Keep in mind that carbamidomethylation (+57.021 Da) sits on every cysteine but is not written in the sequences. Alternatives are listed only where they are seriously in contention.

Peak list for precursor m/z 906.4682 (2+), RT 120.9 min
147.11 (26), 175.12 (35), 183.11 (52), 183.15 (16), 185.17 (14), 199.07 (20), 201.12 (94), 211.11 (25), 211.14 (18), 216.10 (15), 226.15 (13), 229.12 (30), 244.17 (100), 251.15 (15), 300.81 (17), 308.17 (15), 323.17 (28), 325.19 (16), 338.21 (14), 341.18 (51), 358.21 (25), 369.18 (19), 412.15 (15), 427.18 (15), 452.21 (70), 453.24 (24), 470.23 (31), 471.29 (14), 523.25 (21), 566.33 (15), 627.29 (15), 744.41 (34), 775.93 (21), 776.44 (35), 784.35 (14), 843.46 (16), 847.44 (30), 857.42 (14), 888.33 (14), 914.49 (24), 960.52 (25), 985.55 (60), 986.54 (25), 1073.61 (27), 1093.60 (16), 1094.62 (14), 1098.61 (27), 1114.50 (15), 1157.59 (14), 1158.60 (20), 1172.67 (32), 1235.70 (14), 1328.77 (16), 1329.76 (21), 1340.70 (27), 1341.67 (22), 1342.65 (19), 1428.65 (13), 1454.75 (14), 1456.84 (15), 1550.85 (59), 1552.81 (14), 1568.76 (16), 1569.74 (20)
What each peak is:
147.11 → y1 +K
244.17 → y2 +P
358.21 → y3 +N
471.29 → y4 +L
1235.70 → y11
888.33 → b8
1114.50 → b10 +LI
1454.75 → b13 +NLL
1568.76 → b14 +N
226.15 → y2-18
341.18 → y3-17
566.33 → y10-17^2
412.15 → b4-18
Matches:
1) EGDQFSSHLINLLNPK (90%)
Monoisotopic mass: 1810.9214 Da | Mass error: +0.3 ppm | Explained intensity: 21% | Bonds covered: 7 of 15 | Organism: Rattus norvegicus | Neutral mass: 1810.922 Da | Order not shown by the fragments: E1-F5, S6-H8, N11-L12

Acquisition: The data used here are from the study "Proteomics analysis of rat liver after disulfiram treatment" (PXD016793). The sample originates from Rattus norvegicus. Sample details: strain: Sprague-Dawley; material: liver; treatment: none (standard diet alone); dose: 0 mg/kg body weight; medium: standard diet; time: 12 weeks. Cleaved with trypsin. The mass spectrometer used was Q Exactive, with HCD as the fragmentation method.